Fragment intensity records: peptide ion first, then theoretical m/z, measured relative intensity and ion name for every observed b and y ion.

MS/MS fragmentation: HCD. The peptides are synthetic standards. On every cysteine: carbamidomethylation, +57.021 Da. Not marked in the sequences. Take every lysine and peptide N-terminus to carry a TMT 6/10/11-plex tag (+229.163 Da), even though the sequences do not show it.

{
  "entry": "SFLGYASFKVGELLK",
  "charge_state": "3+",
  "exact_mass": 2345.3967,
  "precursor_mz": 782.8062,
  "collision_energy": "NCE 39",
  "m_z": [317.202,376.276,464.271,489.360,577.355,602.444,622.921,634.376,696.455,730.421,739.971,775.490,779.955,788.508,797.440,808.466,857.021,868.477,872.987,885.532,887.576,929.529,942.074,955.509,986.071,1015.608,1102.577,1244.834,1391.903,1478.935,1549.972],
  "intensity": [670,1000,750,460,520,440,230,420,180,840,320,280,390,860,390,160,140,250,500,450,440,310,240,170,170,180,80,50,20,30,20],
  "annotation": ["b1","y1","b2","y2","b3","y3","y7²⁺","b4","y8²⁺","b9²⁺","y9²⁺","y10²⁺","b10²⁺","y5","b5","b11²⁺","y11²⁺","b6","b12²⁺","y12²⁺","y6","b13²⁺","y13²⁺","b7","b14²⁺","y14²⁺","b8","y7","y8","y9","y10"]
}

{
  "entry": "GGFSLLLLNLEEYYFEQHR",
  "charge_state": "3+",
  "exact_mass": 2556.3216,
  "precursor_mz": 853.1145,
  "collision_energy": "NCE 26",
  "m_z": [175.119,312.178,440.236,491.282,521.741,569.279,578.314,586.262,650.783,691.398,707.325,716.347,764.347,804.482,879.411,917.566,1030.650,1042.474,1144.693,1171.517,1257.777,1300.559,1386.819,1413.643,1515.862,1527.686,1640.770,1753.854],
  "intensity": [210,120,120,20,30,130,120,40,30,610,50,330,20,1000,360,790,260,350,180,370,40,430,30,160,20,210,50,20],
  "annotation": ["y1","y2","y3","b3","y7²⁺","y4","b4","y8²⁺","y9²⁺","b5","y10²⁺","y5","y11²⁺","b6","y6","b7","b8","y7","b9","y8","b10","y9","b11","y10","b12","y11","y12","y13"]
}

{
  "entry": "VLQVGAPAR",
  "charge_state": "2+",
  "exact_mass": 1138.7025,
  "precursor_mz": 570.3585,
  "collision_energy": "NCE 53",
  "m_z": [175.119,246.156,329.239,343.209,414.246,442.323,471.267,570.381,669.450,698.394,726.471,797.508,811.478],
  "intensity": [990,40,1000,220,80,650,120,630,100,30,160,20,40],
  "annotation": ["y1","y2","b1","y3","y4","b2","y5","b3","b4","y7","b5","b6","y8"]
}

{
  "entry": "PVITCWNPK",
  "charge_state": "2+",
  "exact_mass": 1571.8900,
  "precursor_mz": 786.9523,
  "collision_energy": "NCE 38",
  "m_z": [327.223,376.276,426.291,473.328,539.375,587.371,640.423,773.451,800.454,933.481,986.533,1034.529,1100.576,1147.613],
  "intensity": [30,160,520,1000,290,170,130,90,140,60,70,100,150,50],
  "annotation": ["b1","y1","b2","y2","b3","y3","b4","y4","b5","y5","b6","y6","b7","y7"]
}

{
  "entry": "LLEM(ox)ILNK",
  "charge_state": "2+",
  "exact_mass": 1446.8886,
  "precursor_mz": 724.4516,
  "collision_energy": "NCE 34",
  "m_z": [343.254,376.276,456.338,490.319,585.381,603.403,732.416,845.500,863.522,958.584,992.565,1072.627,1105.649],
  "intensity": [1000,490,640,550,720,510,210,180,210,120,190,70,200],
  "annotation": ["b1","y1","b2","y2","b3","y3","b4","b5","y5","b6","y6","b7","y7"]
}